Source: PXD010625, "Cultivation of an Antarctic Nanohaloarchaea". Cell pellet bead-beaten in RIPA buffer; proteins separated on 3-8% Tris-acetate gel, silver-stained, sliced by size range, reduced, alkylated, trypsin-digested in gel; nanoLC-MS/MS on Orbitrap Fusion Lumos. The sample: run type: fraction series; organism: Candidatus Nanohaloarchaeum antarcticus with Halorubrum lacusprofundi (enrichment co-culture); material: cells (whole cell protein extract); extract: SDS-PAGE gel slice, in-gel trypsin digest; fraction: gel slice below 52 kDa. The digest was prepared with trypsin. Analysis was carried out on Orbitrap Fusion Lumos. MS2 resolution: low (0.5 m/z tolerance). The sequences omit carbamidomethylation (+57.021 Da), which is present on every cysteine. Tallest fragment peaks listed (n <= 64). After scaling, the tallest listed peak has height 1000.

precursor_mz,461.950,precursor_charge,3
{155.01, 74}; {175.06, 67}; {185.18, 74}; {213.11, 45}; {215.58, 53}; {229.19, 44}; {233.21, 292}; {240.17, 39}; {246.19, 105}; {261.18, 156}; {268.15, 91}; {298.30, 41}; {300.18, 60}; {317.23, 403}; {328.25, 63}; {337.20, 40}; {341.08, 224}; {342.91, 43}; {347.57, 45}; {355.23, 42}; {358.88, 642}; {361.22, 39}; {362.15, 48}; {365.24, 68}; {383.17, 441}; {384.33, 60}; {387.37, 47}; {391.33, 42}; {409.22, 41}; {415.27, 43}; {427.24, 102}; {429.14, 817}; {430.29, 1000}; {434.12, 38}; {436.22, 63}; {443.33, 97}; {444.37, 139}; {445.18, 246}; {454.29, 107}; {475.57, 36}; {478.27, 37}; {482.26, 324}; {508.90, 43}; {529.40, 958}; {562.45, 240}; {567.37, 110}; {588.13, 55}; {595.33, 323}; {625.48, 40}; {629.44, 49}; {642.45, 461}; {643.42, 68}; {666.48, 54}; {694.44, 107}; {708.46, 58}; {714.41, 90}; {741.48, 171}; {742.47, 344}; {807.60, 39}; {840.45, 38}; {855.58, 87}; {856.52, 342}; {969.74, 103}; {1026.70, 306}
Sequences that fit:
#1 LFPGIDVLVIAAR: 0.99
Mods: none
Chemical formula: C66H110N16O16
Intensity explained: 58%
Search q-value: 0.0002
Observed mass: 1382.828 Da
Peak assignments: y4 = 430.29; y5 = 529.40; y8²⁺ = 429.14; y6 = 642.45; y3 = 317.23; b7 = 742.47; y8 = 856.52; y10 = 1026.70; a2 = 233.21; y11²⁺ = 562.45; y7 = 741.48; b2 = 261.18; y2 = 246.19; y9 = 969.74; a7 = 714.41; b8 = 855.58; y1 = 175.06; y3-NH3 = 300.18; y2-NH3 = 229.19; b4 = 415.27